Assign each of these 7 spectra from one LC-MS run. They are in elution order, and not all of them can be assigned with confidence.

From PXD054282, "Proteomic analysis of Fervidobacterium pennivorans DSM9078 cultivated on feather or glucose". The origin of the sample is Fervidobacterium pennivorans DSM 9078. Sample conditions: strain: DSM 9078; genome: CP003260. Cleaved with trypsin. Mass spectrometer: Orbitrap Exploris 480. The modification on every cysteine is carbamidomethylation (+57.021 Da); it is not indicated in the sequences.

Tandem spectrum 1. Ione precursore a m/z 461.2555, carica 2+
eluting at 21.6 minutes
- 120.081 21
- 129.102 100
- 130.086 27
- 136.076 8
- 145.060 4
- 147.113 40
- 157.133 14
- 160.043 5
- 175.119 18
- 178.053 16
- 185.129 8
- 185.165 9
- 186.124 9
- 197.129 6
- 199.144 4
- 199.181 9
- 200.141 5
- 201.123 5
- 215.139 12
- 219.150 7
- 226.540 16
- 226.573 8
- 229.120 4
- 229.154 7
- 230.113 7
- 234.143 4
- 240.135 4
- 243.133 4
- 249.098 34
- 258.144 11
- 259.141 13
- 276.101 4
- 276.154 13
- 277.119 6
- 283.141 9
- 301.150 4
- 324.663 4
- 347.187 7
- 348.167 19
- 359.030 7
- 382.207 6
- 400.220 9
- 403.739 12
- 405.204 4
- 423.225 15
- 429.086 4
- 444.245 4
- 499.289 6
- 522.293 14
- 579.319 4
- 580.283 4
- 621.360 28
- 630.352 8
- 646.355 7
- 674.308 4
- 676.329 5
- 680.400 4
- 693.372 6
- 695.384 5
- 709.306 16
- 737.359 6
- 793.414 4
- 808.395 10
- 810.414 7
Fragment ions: y1 +K at 147.113, y2 +E at 276.154, y3 +F at 423.225, y4 +V at 522.293, y5 +V at 621.360, y7++ +GK at 403.739, b3 +DGK at 301.150, b4 +V at 400.220, b5 +V at 499.289, b6 +F at 646.355, y1-H2O at 129.102, y1-NH3 at 130.086, y2-H2O at 258.144, b3-H2O at 283.141, b4-H2O at 382.207, a2 at 145.060, immonium F at 120.081
Best match: DGKVVFEK
Confidence: 0.95
PTMs: none; Monoisotopic mass: 920.4967 Da; Source protein: 5'-nucleotidase/2',3'-cyclic phosphodiesterase-like hydrolase (Ferpe_1001, H9UC67); Protein's organism: Fervidobacterium pennivorans

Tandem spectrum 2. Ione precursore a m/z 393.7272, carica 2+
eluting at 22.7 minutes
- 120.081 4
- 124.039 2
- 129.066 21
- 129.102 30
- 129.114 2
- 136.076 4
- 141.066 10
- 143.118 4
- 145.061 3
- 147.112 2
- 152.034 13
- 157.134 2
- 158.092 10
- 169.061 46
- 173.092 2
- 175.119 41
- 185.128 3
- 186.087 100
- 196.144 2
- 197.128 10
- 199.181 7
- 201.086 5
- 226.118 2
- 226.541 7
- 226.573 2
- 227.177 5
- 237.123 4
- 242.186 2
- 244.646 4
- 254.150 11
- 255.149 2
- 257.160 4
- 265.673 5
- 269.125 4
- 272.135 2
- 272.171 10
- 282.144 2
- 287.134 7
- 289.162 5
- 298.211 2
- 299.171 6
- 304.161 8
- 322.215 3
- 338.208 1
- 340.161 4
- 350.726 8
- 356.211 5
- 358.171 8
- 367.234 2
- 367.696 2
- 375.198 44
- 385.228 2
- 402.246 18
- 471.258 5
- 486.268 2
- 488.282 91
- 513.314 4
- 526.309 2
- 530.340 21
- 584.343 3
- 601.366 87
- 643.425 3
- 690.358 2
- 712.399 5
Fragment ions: y1 +R at 175.119, y2 +E at 304.161, y3 +A at 375.198, y4 +L at 488.282, y4++ at 244.646, y5 +I at 601.366, b2 +GQ at 186.087, b3 +I at 299.171, y2-NH3 at 287.134, y3-NH3 at 358.171, y4-NH3 at 471.258, y5-NH3 at 584.343, y6-NH3 at 712.399, y6-H2O++ at 356.211, b2-NH3 at 169.061, b3-NH3 at 282.144, a2 at 158.092, internal LA-CO at 157.134, internal AE-CO at 173.092, internal LA at 185.128, internal IL-CO at 199.181, internal AE at 201.086, internal IL at 227.177, internal ILA at 298.211, immonium R at 129.114
Best match: GQILAER
Confidence: 0.90
PTMs: none; Monoisotopic mass: 785.4396 Da; Source protein: ABC-type dipeptide/oligopeptide/nickel transport system, permease component (Ferpe_1839, H9UEE7); Protein's organism: Fervidobacterium pennivorans

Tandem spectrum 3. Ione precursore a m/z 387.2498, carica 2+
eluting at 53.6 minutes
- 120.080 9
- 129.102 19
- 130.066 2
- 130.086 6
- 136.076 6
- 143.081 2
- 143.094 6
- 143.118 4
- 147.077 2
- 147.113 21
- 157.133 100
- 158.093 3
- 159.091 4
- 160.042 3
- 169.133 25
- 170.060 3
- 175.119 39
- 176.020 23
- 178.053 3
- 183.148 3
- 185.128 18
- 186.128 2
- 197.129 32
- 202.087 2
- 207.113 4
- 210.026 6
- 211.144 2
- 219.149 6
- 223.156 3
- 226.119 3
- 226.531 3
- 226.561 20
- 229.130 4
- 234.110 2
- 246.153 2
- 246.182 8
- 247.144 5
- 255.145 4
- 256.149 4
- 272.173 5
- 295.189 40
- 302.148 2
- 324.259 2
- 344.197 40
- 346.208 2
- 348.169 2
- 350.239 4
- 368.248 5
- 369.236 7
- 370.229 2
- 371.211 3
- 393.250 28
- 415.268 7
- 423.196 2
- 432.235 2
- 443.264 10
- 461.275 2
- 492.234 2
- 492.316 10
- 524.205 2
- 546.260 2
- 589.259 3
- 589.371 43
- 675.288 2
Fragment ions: y1 +K at 147.113, y2 +V at 246.182, y3 +F at 393.250, y4 +V at 492.316, y5 +P at 589.371, y5++ at 295.189, b2 +AI at 185.128, y1-H2O at 129.102, y1-NH3 at 130.086, a2 at 157.133, internal PV-CO at 169.133, internal IP-CO at 183.148, internal PV at 197.129, internal IP at 211.144, internal VF-CO at 219.149, internal VF at 247.144, internal PVF at 344.197, internal PVFV at 443.264, immonium F at 120.080
Best match: AIPVFVK
Confidence: 0.85
PTMs: none; Monoisotopic mass: 772.4847 Da; Source protein: FAD binding protein (Ferpe_1015, H9UC81); Protein's organism: Fervidobacterium pennivorans

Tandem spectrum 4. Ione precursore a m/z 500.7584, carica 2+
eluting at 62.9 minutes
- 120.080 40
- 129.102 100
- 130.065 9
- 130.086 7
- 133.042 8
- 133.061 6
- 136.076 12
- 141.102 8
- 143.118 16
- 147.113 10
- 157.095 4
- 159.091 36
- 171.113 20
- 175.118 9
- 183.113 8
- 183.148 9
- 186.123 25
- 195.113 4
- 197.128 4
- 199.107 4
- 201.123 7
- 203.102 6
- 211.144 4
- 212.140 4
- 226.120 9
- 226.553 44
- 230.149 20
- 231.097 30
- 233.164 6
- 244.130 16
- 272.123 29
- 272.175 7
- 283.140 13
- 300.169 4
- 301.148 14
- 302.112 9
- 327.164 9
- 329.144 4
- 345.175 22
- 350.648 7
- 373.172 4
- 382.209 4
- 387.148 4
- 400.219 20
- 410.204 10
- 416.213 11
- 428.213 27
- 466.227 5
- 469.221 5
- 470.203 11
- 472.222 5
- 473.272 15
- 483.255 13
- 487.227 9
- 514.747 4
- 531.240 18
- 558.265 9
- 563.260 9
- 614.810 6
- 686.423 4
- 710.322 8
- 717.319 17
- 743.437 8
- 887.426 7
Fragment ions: none
Best match: unknown

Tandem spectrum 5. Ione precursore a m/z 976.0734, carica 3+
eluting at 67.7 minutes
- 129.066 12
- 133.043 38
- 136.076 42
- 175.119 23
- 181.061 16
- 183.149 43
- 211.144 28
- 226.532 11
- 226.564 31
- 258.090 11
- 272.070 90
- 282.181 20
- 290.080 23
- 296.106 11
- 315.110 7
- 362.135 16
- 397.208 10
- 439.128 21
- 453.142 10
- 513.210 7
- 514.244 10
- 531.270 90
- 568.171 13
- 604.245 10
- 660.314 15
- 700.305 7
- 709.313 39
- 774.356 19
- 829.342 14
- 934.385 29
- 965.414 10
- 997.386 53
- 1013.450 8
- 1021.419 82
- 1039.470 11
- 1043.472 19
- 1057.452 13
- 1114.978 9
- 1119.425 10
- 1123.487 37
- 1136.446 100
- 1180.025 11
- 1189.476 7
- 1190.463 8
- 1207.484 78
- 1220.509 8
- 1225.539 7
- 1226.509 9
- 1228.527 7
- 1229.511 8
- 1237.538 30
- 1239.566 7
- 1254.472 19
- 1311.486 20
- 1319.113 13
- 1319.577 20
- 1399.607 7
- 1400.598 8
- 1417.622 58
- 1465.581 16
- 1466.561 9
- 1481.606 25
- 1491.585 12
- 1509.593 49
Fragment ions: none
Best match: no peptide assigned

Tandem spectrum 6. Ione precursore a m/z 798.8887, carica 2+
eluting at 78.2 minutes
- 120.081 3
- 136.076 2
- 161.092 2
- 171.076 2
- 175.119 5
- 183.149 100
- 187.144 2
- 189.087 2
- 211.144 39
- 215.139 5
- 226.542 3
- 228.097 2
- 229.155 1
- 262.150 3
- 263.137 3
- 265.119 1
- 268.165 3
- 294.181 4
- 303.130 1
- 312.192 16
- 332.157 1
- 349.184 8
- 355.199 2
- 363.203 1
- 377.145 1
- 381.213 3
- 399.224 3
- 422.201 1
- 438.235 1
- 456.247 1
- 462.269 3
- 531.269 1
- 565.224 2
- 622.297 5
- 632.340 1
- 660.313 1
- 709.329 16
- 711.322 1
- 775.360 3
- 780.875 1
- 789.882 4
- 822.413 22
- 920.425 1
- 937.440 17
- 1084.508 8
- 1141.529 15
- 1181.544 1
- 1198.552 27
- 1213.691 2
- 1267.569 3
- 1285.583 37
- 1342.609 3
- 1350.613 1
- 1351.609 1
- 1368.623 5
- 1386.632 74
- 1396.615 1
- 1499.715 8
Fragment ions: none
Best match: none found

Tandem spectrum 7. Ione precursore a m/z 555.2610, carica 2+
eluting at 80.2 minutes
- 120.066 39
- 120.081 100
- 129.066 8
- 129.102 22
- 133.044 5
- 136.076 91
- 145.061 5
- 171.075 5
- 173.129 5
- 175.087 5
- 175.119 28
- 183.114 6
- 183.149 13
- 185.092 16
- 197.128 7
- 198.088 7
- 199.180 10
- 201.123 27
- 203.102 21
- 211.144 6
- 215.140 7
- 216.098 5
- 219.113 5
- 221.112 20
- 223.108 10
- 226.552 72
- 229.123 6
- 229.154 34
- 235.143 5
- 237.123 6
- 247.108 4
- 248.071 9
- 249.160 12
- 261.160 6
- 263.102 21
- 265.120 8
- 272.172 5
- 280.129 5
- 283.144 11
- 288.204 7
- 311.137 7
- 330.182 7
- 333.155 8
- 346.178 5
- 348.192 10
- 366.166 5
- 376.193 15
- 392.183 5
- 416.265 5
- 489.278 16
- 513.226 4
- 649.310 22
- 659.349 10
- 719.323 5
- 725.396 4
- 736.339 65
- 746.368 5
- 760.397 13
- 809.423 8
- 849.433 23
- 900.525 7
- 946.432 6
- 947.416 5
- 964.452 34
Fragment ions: none
Best match: no confident match